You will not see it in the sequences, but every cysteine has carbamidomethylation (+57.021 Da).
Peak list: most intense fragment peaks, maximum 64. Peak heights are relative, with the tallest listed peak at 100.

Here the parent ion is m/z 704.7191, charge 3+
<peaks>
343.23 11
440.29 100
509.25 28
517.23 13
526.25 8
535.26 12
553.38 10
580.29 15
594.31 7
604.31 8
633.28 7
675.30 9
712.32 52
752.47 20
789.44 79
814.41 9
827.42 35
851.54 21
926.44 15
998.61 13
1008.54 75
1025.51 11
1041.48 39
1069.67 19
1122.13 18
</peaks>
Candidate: ASGVGYPPWQAFVAQLPPVK
Posterior probability: 90%
Next best: n/a
Molecular formula: C102H150N24O25
Precursor mass error: +7.1 ppm
Matched intensity: 46%
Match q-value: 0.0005
Precursor neutral mass: 2111.135 Da
Peak assignments: y3 +PVK at 343.23, y4 +P at 440.29, y5 +L at 553.38, y7 +AQ at 752.47, y8 +V at 851.54, y9 +F at 998.61, y14²⁺ at 789.44, b6 at 535.26, b6-H2O at 517.23, internal PPWQA at 580.29

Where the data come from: The sample under study is from Arabidopsis thaliana. Sample conditions: strain: Col-0; time: 2.5 weeks growth; medium: soil, 16 hour photoperiod. The sample was digested using trypsin. The instrument was Q Exactive.